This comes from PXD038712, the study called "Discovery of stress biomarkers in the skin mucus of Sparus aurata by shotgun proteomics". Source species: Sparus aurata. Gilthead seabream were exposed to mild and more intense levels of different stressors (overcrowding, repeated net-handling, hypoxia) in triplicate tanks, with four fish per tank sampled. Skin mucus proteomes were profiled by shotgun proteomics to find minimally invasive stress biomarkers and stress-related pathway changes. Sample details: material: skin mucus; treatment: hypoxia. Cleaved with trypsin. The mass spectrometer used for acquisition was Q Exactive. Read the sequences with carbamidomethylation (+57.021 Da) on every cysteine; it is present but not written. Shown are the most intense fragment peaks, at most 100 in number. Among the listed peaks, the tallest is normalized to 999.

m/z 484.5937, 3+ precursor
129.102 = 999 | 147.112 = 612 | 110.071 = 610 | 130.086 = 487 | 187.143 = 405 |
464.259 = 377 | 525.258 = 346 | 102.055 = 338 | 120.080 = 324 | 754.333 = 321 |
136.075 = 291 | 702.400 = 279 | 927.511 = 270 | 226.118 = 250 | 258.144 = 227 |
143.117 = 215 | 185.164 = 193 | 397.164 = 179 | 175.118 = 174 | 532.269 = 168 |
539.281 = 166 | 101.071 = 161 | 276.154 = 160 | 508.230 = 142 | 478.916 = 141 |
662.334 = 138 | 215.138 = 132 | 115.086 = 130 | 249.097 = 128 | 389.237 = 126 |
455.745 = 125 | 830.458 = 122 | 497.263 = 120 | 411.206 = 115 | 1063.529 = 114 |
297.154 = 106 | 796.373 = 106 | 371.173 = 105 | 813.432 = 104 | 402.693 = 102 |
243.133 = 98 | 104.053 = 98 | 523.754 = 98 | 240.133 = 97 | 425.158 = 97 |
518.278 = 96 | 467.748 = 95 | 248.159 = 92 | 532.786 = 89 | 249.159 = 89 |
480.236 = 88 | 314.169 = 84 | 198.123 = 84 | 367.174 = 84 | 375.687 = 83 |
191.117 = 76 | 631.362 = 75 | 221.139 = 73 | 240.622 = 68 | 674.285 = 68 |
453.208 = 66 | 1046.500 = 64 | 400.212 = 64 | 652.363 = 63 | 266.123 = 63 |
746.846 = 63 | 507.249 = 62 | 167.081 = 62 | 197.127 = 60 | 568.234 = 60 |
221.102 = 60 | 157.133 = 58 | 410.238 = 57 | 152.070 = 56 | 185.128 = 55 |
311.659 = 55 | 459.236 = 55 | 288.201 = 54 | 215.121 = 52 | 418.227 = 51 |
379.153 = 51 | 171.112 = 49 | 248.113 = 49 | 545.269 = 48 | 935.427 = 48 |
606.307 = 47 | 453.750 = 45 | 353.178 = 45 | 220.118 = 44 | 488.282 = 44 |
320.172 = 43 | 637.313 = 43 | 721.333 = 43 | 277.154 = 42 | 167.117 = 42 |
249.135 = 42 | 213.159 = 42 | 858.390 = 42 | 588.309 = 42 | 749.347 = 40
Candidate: KMQHPQALEIEK
Assignment confidence: near certain, 99%
PTMs: none; Chemical formula: C63H106N18O19S; Precursor mass error: -0.7 ppm; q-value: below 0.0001; Source protein: Envoplakin-like (LOC115575925, A0A671U1W8); Organism: Sparus aurata
Matched peaks:
ion	m/z
imm Q	101.071
imm E	102.055
imm M	104.053
imm H	110.071
y1-H2O	129.102
y1-NH3	130.086
y1	147.112
int(AL-CO)	157.133
int(AL)	185.128
int(PQ-CO)	198.123
int(LE-CO)	215.138
int(PQ)	226.118
int(LE)	243.133
y2-H2O	258.144
int(QH)	266.123
y2	276.154
int(PQA)	297.154
b5(2+)	311.659
int(ALE)	314.169
b6-NH3(2+)	367.174
b3-NH3	371.173
b6(2+)	375.687
y3	389.237
int(MQH)	397.164
b7-NH3(2+)	402.693
int(PQAL)	410.238
b7(2+)	411.206
y8-NH3(2+)	455.745
b8-NH3(2+)	459.236
y8(2+)	464.259
b8(2+)	467.748
prec-NH3(3+)	478.916
a4	497.263
b4-H2O	507.249
b4-NH3	508.230
y4	518.278
b9-NH3(2+)	523.754
b4	525.258
b9(2+)	532.269
y9(2+)	532.786
int(PQALE)	539.281
y10-NH3(2+)	588.309
y5	631.362
int(PQALEI)	652.363
y11(2+)	662.334
y6	702.400
y7-NH3	813.432
y7	830.458
y8	927.511
b9-NH3	1046.500
b9	1063.529